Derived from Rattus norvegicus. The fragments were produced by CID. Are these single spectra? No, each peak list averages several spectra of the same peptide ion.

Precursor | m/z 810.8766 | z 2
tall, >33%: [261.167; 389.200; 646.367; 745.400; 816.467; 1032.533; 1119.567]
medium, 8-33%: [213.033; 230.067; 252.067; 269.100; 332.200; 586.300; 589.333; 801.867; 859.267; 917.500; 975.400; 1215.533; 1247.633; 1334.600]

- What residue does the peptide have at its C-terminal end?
  Lysine, K.

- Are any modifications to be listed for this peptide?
  Negative.

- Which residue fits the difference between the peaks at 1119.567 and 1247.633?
  Gap: 128.066 | Match: glutamine (Q) | Residue mass: 128.059

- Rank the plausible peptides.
  NDGSQSDTAVGTVGAGGK - almost certain

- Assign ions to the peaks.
  - 332.200: y4+
- 389.200: y5+
- 589.333: y7+
- 646.367: y8+
- 745.400: y9+
- 801.867: parent-H2O++
- 816.467: y10+
- 917.500: y11+
- 975.400: b10+
- 1032.533: y12+
- 1119.567: y13+
- 1215.533: b13-NH3+
- 1247.633: y14+

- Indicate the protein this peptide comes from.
  Regulating synaptic membrane exocytosis protein 1 (Rims1, Q9JIR4), residues 1334 to 1351.

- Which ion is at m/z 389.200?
  It is y5+ at m/z 389.200: the last 5 residues (GAGGK), charge 1+.

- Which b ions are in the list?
  b10.